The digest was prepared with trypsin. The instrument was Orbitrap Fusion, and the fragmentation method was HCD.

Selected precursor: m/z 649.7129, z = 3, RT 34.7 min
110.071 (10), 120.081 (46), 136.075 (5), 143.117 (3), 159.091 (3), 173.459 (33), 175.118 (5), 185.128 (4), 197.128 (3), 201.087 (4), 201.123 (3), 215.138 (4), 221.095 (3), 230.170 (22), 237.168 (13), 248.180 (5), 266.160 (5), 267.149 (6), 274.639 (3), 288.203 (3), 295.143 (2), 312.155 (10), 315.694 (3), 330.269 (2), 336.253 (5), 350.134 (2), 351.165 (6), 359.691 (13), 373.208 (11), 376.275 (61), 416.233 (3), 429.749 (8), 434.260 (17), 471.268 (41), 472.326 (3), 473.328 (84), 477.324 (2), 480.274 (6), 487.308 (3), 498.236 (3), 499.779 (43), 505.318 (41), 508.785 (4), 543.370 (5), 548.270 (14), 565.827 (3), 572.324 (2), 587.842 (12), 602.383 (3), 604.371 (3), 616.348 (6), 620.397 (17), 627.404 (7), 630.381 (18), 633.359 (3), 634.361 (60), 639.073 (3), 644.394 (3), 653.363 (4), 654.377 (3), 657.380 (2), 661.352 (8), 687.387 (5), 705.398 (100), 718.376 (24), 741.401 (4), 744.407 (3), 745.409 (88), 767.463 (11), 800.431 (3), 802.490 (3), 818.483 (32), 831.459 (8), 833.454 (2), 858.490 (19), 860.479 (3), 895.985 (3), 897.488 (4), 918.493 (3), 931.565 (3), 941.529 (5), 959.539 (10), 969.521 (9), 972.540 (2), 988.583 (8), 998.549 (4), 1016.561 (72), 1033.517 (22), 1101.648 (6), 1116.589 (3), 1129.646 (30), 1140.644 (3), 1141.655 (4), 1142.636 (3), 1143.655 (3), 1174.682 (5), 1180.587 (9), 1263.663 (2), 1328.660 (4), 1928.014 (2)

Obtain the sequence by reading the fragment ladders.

The precursor, m/z 649.7129 with charge state 3+, has neutral mass 1946.117 Da.

y ions read from the C-terminal end; the starting point is water plus a proton (19.018):
y1 376.275: +357.257 = K(+229.16)
y2 505.318: +129.043 = E
y3 634.361: +129.043 = E
y4 705.398: +71.037 = A
y5 818.483: +113.085 = L/I
y6 931.565: +113.082 = L/I
y7 988.583: +57.018 = G
Intact peptide (MH+) less the final y ion: 958.54 = unidentified residues

b-ion series, N-terminus onward, starting at 1.007 (a proton):
b2 434.260: +433.253 = a gap that may be F + G, after taking off the terminal +229.16 (this step gives no order)
b4 630.381: +196.121 = a gap that may be P + V (this step gives no order)
b5 745.409: +115.028 = D
b6 858.490: +113.081 = L/I
b7 959.539: +101.049 = T
b8 1016.561: +57.022 = G
b9 1129.646: +113.085 = L/I

Result: {433.253}{196.121}DLTGLLAEEK[TMT6plex], incomplete where a mass is shown. L stands for leucine or isoleucine, which have the same mass.

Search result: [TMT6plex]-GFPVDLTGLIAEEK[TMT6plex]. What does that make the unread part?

433.253 Da is [TMT6plex]-GF, whose residues add up to 433.253.
196.121 Da is PV, whose residues add up to 196.121.
Total: 1946.113 Da calculated, 1946.117 Da from the precursor.

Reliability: 0.99
Fragment assignments: 120.081 = F immonium, 185.128 = IA internal, 197.128 = PV internal, 201.087 = AE internal, 215.138 = LT internal, 230.170 = tag ion, 312.155 = PVD internal, 376.275 = y1, 434.260 = b2, 487.308 = y2-H2O, 505.318 = y2, 602.383 = a4, 616.348 = y3-H2O, 630.381 = b4, 634.361 = y3, 687.387 = y4-H2O, 705.398 = y4, 745.409 = b5, 818.483 = y5, 858.490 = b6, 931.565 = y6, 941.529 = b7-H2O, 959.539 = b7, 988.583 = y7, 998.549 = b8-H2O, 1016.561 = b8, 1101.648 = a9, 1129.646 = b9